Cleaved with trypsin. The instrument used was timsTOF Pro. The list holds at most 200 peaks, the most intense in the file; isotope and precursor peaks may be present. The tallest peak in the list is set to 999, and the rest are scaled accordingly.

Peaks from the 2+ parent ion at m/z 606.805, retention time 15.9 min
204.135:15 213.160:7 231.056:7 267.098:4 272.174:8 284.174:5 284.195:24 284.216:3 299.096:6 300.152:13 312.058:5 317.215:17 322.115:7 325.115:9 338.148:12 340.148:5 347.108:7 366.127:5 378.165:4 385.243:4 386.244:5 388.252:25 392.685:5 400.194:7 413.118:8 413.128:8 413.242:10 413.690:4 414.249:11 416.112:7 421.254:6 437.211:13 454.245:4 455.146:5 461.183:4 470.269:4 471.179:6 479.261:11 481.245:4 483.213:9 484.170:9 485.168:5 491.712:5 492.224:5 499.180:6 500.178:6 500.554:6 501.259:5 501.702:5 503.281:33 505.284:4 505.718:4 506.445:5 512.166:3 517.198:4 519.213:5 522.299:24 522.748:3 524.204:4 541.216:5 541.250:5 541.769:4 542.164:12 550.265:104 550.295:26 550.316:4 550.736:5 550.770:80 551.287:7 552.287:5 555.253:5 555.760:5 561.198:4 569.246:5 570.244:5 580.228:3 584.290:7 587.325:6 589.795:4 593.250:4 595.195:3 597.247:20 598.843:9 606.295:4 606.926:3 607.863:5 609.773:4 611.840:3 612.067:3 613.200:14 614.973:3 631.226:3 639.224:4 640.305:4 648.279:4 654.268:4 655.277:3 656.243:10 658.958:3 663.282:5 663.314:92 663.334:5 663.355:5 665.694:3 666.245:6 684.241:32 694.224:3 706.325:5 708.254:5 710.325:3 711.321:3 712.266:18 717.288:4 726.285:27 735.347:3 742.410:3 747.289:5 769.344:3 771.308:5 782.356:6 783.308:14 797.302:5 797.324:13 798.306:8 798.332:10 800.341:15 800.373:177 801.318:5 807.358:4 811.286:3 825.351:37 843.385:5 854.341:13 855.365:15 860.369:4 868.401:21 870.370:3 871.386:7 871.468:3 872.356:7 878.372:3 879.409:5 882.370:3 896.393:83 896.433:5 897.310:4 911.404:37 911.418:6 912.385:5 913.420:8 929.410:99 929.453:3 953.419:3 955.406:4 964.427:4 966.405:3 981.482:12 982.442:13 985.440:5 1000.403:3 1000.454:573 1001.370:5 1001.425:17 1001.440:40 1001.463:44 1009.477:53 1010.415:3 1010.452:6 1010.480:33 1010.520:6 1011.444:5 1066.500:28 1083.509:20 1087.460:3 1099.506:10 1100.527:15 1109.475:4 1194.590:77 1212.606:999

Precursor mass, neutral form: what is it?
The neutral mass is 1211.595 Da, from (m/z − 1.00728) × 2.

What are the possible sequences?
- LVAEHC(cam)DALGK, 99%

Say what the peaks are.
204.135 (y2), 213.160 (b2), 284.195 (b3), 317.215 (y3), 338.148 (int(AEH)), 385.243 (a4), 388.252 (y4), 413.242 (b4), 492.224 (y9-NH3 2+), 503.281 (y5), 541.250 (y10-H2O 2+), 542.164 (int(EHC(cam)D)), 550.265 (y10 2+), 550.295 (b5), 663.314 (y6), 710.325 (b6), 782.356 (y7-H2O), 800.373 (y7), 807.358 (b7-H2O), 825.351 (b7), 868.401 (a8), 878.372 (b8-H2O), 896.393 (b8), 911.404 (y8-H2O), 912.385 (y8-NH3), 929.410 (y8), 981.482 (a9), 982.442 (y9-H2O), 1000.454 (y9), 1009.477 (b9), 1010.480 (b9 iso1), 1066.500 (b10), 1099.506 (y10), 1212.606 (parent)